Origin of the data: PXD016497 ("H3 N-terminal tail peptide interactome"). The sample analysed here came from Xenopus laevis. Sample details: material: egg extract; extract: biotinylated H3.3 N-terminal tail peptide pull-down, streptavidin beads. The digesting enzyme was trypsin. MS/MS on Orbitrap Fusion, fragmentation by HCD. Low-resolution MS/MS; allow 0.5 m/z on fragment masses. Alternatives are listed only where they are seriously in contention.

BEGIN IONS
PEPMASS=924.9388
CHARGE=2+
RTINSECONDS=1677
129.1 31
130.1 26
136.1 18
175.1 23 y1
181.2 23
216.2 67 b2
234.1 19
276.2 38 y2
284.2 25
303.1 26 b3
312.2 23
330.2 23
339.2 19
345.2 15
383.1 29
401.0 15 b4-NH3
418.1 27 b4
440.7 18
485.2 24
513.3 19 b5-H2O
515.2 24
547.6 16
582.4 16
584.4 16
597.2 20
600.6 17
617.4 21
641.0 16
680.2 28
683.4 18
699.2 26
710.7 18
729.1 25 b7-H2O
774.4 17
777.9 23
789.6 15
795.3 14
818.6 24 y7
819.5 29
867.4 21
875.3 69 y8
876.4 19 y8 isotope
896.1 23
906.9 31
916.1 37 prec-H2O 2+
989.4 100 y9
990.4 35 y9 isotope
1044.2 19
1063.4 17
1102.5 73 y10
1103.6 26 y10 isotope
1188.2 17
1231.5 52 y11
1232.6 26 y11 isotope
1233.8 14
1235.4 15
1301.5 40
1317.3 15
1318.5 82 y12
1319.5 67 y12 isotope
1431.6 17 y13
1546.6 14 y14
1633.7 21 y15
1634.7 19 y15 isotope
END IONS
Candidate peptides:
- SQSDLSELNGNNQSVTR, probability 0.99
Modifications: none
Elemental formula: C72H121N25O32
Theoretical neutral mass: 1847.8609 Da
Share of listed intensity explained: 52%
Cleavages seen: 11 of 16
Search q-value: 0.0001
Precursor neutral mass: 1847.863 Da
Residues the ladder does not order: S1-Q2, N11-V15